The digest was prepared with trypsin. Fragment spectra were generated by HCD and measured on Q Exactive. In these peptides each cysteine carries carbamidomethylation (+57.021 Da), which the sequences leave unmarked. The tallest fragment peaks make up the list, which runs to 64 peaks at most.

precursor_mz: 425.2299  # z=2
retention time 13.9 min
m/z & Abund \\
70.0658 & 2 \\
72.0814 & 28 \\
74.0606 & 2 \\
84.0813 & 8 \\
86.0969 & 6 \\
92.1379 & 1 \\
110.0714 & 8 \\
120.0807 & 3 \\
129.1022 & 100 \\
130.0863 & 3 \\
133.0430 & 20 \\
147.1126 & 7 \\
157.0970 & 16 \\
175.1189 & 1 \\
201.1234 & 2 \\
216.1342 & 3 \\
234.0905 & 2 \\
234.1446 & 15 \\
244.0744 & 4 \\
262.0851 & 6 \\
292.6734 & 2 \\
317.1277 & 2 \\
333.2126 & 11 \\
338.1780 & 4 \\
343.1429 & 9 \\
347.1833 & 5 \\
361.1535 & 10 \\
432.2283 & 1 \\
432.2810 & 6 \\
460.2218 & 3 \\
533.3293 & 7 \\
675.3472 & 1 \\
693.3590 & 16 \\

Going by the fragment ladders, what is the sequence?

The precursor is at m/z 425.2299, its charge is 2+, and its neutral mass is 848.445 Da.

We read the y series from the C-terminus, starting from water plus a proton (19.018):
y1 147.1126: +128.0948 = K
y2 234.1446: +87.0320 = S
y3 333.2126: +99.0680 = V
y4 432.2810: +99.0684 = V
y5 533.3293: +101.0483 = T
y6 693.3590: +160.0297 = C(+57.02)
Spacing between the final y ion and MH+: 156.09 = a mass that would fit R, or G + V

Stepping through the b ions from the N-terminus, beginning from a proton (1.007):
b? 157.0970: +156.0897 = a mass that would fit R, or G + V
b? 317.1277: +160.0307 = C(+57.02)

Sequence with mass gaps: [gap 156.0897]CTVVSK.

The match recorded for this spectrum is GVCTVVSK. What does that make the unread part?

Gap 156.0897 -> GV (156.090)
The peptide's calculated mass is 848.443 Da.

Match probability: 99%
Identified fragments: y_1 +K (147.1126), y_2 +S (234.1446), y_3 +V (333.2126), y_4 +V (432.2810), y_5 +T (533.3293), y_6 +C (693.3590), y_6^2 (347.1833), b_2 +GV (157.0970), b_3 +C (317.1277), y_1-NH3 (130.0863), y_2-H2O (216.1342), y_6-H2O (675.3472), y_6-H2O^2 (338.1780), a_2 (129.1022), internal TV (201.1234), internal CT-CO (234.0905), internal CT-H2O (244.0744), internal CT (262.0851), internal VCT-H2O (343.1429), internal VCT (361.1535), internal VCTV (460.2218), immonium V (72.0814), immonium T (74.0606), immonium K-NH3 (84.0813), immonium C(cam) (133.0430)